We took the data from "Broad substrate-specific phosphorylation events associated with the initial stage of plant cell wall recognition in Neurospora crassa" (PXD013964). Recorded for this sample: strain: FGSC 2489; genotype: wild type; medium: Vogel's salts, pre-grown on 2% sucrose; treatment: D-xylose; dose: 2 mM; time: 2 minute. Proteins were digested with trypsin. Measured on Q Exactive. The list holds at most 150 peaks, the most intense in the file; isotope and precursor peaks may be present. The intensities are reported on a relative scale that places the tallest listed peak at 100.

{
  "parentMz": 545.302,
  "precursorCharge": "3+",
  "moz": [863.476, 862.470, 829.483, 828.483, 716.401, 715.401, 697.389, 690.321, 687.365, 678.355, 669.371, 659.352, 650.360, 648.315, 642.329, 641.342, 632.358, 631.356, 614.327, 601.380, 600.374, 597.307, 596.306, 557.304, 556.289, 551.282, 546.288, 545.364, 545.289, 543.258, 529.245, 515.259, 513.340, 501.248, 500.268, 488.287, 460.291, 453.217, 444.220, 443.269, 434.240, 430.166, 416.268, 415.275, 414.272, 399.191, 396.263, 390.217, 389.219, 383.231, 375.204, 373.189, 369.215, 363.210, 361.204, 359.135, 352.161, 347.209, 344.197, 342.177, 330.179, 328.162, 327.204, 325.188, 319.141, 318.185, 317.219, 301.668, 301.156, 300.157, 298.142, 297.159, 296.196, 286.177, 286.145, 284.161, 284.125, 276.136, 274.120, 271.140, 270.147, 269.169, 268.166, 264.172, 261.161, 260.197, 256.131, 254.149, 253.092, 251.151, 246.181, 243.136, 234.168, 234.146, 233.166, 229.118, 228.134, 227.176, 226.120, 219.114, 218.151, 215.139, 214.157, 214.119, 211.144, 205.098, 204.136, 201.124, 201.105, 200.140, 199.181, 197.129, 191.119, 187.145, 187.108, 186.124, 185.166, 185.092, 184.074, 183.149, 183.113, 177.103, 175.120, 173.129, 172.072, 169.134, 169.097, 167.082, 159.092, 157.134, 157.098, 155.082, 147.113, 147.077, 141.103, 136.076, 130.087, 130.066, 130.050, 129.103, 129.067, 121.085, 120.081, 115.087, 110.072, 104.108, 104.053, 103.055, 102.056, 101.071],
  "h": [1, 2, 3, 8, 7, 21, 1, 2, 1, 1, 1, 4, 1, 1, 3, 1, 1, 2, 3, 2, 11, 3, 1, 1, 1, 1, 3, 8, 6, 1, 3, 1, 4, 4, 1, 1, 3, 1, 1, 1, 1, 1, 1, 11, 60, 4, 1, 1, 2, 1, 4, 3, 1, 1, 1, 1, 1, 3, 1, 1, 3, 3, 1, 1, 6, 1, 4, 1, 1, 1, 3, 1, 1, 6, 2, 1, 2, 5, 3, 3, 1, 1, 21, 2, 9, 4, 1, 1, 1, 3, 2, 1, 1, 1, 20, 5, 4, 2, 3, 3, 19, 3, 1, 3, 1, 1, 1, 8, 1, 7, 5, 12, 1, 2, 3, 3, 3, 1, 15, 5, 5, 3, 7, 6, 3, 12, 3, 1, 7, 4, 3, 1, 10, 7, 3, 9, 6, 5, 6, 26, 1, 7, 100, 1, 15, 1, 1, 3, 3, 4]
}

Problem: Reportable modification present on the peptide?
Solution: Modifications to report: none.

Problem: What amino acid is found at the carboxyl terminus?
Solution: It is lysine (K).

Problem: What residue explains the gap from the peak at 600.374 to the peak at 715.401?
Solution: Spacing 115.027 -> aspartate (D), residue mass 115.027.

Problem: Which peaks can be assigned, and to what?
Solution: 147.113 [y1] | 218.151 [y2] | 317.219 [y3] | 414.272 [y4] | 513.340 [y5] | 600.374 [y6] | 715.401 [y7] | 828.483 [y8] | 261.161 [b2] | 389.219 [b4] | 488.287 [b5] | 659.352 [b7] | 129.103 [y1-H2O] | 130.087 [y1-NH3] | 200.140 [y2-H2O] | 201.124 [y2-NH3] | 396.263 [y4-H2O] | 697.389 [y7-H2O] | 641.342 [b7-H2O] | 642.329 [b7-NH3] | 233.166 [a2] | 460.291 [a5] | 631.356 [a7] | 101.071 [int. AG-CO] | 129.067 [int. AG] | 157.098 [int. GV] | 169.097 [int. SV-H2O] | 169.134 [int. VP-CO] | 172.072 [int. NG] | 177.103 [int. GF-CO] | 186.124 [int. VN-CO] | 187.108 [int. SV] | 191.119 [int. FA-CO] | 197.129 [int. VP] | 205.098 [int. GF] | 214.119 [int. VN] | 219.114 [int. FA] | 228.134 [int. AGV] | 229.118 [int. LD] | 268.166 [int. PVA] | 271.140 [int. GVN] | 276.136 [int. FAG] | 284.161 [int. SVP] | 296.196 [int. VPV] | 319.141 [int. NGF] | 328.162 [int. GVNG] | 342.177 [int. AGVN] | 375.204 [int. FAGV] | 383.231 [int. SVPV] | 399.191 [int. DSVP] | 120.081 [immonium F] | 121.085 [immonium F 13C] | 234.168 [a2 13C] | 269.169 [int. PVA 13C] | 415.275 [y4 13C] | 601.380 [y6 13C] | 632.358 [a7 13C] | 716.401 [y7 13C] | 829.483 [y8 13C]

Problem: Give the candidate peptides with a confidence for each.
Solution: IFAGVNGFLDSVPVAK
Estimated probability: 99%
Could also be: n/a

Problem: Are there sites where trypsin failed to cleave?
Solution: No missed cleavages.

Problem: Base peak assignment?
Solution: m/z 120.081, ion immonium F, the immonium ion of phenylalanine.

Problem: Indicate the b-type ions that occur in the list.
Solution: b2, b4, b5 and b7.

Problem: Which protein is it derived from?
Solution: ATP synthase subunit alpha, mitochondrial (atp-1, P37211), residues 486 to 501.